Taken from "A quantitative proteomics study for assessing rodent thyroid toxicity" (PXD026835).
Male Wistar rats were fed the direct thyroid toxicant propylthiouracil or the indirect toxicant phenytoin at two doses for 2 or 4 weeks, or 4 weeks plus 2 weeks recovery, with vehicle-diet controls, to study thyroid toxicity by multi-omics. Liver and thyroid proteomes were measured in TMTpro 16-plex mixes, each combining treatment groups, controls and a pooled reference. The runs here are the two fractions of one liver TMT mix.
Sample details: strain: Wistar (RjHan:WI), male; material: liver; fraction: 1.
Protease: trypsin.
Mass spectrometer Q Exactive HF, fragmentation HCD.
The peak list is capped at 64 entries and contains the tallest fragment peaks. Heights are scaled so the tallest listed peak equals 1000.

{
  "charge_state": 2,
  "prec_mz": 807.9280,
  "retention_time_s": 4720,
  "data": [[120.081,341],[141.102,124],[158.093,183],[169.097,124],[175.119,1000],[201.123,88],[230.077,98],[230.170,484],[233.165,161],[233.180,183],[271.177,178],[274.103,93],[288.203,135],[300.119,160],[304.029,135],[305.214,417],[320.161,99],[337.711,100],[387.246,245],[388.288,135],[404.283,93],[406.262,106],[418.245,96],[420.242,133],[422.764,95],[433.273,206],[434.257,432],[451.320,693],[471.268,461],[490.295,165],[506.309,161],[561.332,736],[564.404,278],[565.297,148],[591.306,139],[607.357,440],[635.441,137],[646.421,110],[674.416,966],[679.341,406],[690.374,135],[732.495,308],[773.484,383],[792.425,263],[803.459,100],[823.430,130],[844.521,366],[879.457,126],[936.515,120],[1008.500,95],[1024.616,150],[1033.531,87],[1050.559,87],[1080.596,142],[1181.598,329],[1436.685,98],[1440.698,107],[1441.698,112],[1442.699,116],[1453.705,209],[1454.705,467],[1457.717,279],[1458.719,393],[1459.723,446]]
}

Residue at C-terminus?
Arginine, written R.

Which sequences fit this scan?
[TMTpro]-EMNLSETAFIR (prob. 0.99)

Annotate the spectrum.
  175.119 y1
  607.357 y5
  434.257 b1
  305.214 intact tag
  679.341 b3
  120.081 imm(F)
  1181.598 y10
  792.425 b4
  158.093 y1-NH3
  271.177 y2-NH3
  506.309 y4
  565.297 b2
  591.306 y10++
  288.203 y2
  823.430 y7
  879.457 b5
  936.515 y8
  406.262 a1
  320.161 internal-TAF
  418.245 y3-NH3
  1008.500 b6
  1033.531 y9-NH3
  1050.559 y9

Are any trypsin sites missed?
Count: 0.

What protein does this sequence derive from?
Phenazine biosynthesis-like domain-containing protein (Pbld, Q68G31), residues 41 to 51 (other genes whose proteins hold it: 1).

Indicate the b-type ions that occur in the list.
b1, b2, b3, b4, b5 and b6.